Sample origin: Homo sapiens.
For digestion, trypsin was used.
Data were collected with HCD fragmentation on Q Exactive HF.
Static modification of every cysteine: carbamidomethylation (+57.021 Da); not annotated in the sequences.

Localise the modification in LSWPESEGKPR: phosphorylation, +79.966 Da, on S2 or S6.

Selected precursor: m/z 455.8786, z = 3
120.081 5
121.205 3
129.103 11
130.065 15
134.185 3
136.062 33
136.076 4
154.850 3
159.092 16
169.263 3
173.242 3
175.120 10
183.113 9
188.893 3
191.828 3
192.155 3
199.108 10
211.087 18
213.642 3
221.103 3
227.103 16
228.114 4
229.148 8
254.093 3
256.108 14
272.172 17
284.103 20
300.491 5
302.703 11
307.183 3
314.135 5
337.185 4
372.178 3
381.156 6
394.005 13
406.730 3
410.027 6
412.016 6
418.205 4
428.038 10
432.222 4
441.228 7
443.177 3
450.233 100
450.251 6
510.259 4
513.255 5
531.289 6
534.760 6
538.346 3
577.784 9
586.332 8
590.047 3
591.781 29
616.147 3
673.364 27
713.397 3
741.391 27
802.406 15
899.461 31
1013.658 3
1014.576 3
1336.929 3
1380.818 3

What is seen for y8++ at 450.233, y6 at 673.364 and y8 at 899.461 fits S2 and does not fit S6. site: S2 | peptide: LS[Phospho]WPESEGKPR.

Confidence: 0.99
Ions assigned: y8++ at 450.233 | y8 at 899.461 | y6 at 673.364 | y2 at 272.172 | immonium W at 159.092 | internal-PE at 227.103 | y7 at 802.406 | internal-PE-CO at 199.108 | y1 at 175.120 | b2-H3PO4 at 183.113 | y10-H3PO4++ at 577.784 | y4++ at 229.148 | y5 at 586.332 | y8-H2O++ at 441.228 | y9-NH3++ at 534.760 | y8+++ at 300.491 | internal-PES at 314.135 | y6++ at 337.185 | internal-PESE at 443.177